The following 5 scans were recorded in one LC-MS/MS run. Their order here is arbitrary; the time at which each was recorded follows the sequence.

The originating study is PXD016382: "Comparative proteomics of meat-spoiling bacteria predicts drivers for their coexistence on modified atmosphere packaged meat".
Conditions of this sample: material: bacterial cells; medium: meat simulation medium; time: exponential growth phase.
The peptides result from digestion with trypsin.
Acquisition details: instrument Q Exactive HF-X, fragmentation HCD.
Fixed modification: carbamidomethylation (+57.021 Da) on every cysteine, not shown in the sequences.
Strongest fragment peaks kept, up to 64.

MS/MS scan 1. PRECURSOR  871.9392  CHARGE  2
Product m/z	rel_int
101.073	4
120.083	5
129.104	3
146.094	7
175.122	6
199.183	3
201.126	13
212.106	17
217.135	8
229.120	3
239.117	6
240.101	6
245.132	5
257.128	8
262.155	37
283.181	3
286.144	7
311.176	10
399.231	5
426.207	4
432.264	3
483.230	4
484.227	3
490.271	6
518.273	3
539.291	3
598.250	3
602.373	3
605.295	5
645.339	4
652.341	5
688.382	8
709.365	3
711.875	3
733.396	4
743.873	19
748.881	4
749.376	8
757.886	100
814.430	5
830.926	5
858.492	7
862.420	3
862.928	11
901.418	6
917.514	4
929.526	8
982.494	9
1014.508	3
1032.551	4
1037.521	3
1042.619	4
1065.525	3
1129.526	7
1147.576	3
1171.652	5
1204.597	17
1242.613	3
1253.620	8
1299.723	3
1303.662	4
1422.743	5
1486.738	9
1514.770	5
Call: DIPNVGDDALKDLDSR
Estimated confidence: 90%
Fragment assignments: 175.122 y1 | 201.126 a2 | 212.106 int. PN | 229.120 b2 | 245.132 y2-NH3 | 262.155 y2 | 311.176 int. PNV | 483.230 int. PNVGD | 490.271 y4 | 539.291 b5 | 605.295 y5 | 652.341 y12^2 | 709.365 y13^2 | 733.396 y6 | 748.881 y14-H2O^2 | 749.376 y14-NH3^2 | 757.886 y14^2 | 814.430 y15^2 | 917.514 y8 | 1032.551 y9 | 1147.576 y10 | 1204.597 y11 | 1253.620 b12 | 1303.662 y12 | 1514.770 y14
tR = 50.6 min

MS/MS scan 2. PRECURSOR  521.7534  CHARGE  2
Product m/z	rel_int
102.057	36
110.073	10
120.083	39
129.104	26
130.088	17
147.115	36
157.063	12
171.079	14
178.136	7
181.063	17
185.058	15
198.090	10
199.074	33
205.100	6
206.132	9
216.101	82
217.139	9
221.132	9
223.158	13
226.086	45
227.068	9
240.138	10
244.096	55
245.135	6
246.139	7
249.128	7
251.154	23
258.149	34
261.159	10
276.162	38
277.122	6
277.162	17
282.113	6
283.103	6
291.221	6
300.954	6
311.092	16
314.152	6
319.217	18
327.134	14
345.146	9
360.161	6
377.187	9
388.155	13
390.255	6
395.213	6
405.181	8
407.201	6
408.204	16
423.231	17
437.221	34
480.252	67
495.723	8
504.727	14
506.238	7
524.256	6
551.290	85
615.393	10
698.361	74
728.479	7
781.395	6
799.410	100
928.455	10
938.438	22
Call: NETFAGFEK
Estimated confidence: 99%
Fragment assignments: 102.057 immonium E | 120.083 immonium F | 129.104 y1-H2O | 130.088 y1-NH3 | 147.115 y1 | 205.100 int. GF | 216.101 a2 | 221.132 int. TF-CO | 226.086 b2-H2O | 227.068 b2-NH3 | 244.096 b2 | 249.128 int. TF | 258.149 y2-H2O | 276.162 y2 | 277.122 int. FE | 327.134 b3-H2O | 345.146 b3 | 377.187 int. TFAG | 405.181 int. AGFE | 423.231 y3 | 480.252 y4 | 551.290 y5 | 698.361 y6 | 781.395 y7-H2O | 799.410 y7 | 928.455 y8
tR = 40.6 min

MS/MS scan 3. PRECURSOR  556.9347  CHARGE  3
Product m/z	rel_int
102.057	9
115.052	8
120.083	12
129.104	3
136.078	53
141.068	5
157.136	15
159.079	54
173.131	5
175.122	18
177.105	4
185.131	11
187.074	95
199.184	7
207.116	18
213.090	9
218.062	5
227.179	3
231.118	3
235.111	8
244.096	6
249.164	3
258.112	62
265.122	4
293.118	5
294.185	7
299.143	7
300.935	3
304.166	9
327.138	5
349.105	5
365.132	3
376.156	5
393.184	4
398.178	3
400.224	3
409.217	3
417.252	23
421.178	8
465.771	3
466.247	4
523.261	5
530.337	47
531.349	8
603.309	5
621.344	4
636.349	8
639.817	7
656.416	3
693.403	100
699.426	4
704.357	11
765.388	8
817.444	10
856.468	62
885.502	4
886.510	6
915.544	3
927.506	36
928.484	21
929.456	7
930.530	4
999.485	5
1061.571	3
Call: GGEFGCMIITHYQR
Estimated confidence: 99%
Fragment assignments: 102.057 immonium E | 115.052 b2 | 120.083 immonium F | 136.078 immonium Y | 175.122 y1 | 244.096 b3 | 400.224 y6-H2O^2 | 465.771 y7^2 | 466.247 y3 | 603.309 y4 | 639.817 y10^2 | 704.357 y5 | 817.444 y6 | 930.530 y7 | 1061.571 y8
Another precursor seems to contribute: DAAYYIIER [z=2] - 187.074 b2 | 258.112 b3 | 304.166 y2 | 417.252 y3 | 421.178 b4 | 530.337 y4 | 693.403 y5 | 856.468 y6 | 927.506 y7
tR = 46.2 min

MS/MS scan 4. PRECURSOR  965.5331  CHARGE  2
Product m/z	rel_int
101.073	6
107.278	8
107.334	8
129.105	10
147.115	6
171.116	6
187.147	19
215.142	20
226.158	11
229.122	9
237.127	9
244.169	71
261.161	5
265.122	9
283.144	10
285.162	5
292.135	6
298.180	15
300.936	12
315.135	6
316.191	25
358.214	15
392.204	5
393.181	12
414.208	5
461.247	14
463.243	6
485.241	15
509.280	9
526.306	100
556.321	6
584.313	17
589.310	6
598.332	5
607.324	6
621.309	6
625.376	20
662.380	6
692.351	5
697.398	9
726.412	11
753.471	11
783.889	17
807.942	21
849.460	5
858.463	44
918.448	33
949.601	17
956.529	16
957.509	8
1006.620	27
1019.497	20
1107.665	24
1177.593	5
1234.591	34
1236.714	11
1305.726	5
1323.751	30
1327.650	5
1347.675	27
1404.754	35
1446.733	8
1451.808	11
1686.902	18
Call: TITYQSETGPVKVPANPK
Estimated confidence: 99%
Fragment assignments: 101.073 immonium Q | 129.105 y1-H2O | 147.115 y1 | 187.147 a2 | 215.142 b2 | 226.158 y2-H2O | 237.127 int. TY-CO | 244.169 y2 | 265.122 int. TY | 283.144 int. PAN | 292.135 int. YQ | 298.180 b3-H2O | 316.191 b3 | 358.214 y3 | 393.181 int. TYQ | 461.247 b4-H2O | 509.280 y5-NH3 | 526.306 y5 | 589.310 b5-H2O | 607.324 b5 | 625.376 y6 | 662.380 y13^2 | 726.412 y14^2 | 753.471 y7 | 807.942 y15^2 | 849.460 y16-H2O^2 | 858.463 y16^2 | 949.601 y9 | 956.529 p-H2O^2 | 1006.620 y10 | 1107.665 y11 | 1177.593 b11 | 1236.714 y12 | 1305.726 y13-H2O | 1323.751 y13 | 1404.754 b13 | 1451.808 y14 | 1686.902 b16
tR = 38.0 min

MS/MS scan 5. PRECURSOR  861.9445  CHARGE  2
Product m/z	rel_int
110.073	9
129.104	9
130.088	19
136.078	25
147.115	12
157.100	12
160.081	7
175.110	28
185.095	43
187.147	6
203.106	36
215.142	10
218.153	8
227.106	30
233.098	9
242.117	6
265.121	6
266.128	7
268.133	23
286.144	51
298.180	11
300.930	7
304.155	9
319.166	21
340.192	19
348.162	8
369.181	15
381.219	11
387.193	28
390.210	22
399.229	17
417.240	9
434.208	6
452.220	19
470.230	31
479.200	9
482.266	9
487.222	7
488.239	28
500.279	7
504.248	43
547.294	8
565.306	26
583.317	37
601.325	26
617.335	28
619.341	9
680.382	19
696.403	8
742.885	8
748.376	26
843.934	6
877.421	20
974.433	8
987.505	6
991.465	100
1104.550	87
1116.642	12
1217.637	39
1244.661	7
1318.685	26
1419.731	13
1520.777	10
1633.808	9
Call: TTTTTLINEMLNAGDK
Estimated confidence: 99%
Fragment assignments: 129.104 y1-H2O | 130.088 y1-NH3 | 147.115 y1 | 175.110 a2 | 185.095 b2-H2O | 187.147 int. TL-CO | 203.106 b2 | 215.142 int. TL | 286.144 b3-H2O | 304.155 b3 | 319.166 y3 | 387.193 b4-H2O | 417.240 int. TTTL | 487.222 y5-NH3 | 488.239 b5-H2O | 504.248 y5 | 601.325 b6-H2O | 617.335 y6 | 619.341 b6 | 748.376 y7 | 877.421 y8 | 974.433 y9-NH3 | 991.465 y9 | 1104.550 y10 | 1217.637 y11 | 1318.685 y12 | 1419.731 y13 | 1520.777 y14
tR = 58.7 min